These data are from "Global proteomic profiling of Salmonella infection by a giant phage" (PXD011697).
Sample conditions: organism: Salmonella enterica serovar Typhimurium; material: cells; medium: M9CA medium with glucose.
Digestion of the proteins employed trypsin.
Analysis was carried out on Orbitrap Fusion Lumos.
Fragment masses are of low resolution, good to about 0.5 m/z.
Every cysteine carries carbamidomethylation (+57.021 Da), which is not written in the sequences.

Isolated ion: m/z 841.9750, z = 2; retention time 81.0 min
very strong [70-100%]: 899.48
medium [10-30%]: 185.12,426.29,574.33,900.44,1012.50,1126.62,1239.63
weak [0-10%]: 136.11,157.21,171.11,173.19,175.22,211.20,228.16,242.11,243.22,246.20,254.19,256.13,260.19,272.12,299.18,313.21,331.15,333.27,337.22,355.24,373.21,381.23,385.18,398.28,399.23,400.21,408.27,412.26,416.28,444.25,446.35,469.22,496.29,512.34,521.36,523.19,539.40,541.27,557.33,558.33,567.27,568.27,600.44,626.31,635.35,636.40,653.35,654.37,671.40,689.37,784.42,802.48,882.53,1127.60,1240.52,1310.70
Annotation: 175.22: y1; 246.20: y2; 333.27: y3; 446.35: y4; 574.33: y5; 689.37: y6; 802.48: y7; 899.48: y8; 1012.50: y9; 1126.62: y10; 1239.63: y11; 1310.70: y12; 185.12: b2; 272.12: b3; 373.21: b4; 444.25: b5; 671.40: b7; 228.16: y2-H2O; 882.53: y8-NH3; 254.19: b3-H2O; 355.24: b4-H2O; 426.29: b5-H2O; 539.40: b6-H2O; 653.35: b7-H2O; 654.37: b7-NH3; 416.28: a5; 900.44: y8 isotope; 1127.60: y10 isotope; 1240.52: y11 isotope
Best match: ALSTALNIPLDQLSAR
Probability correct: 99%
Mods: none | Calculated monoisotopic mass: 1681.9363 Da | Backbone bonds with an ion: 14 of 15 | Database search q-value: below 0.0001 | Neutral mass: 1681.935 Da | Residues whose order the peaks leave open: A1-L2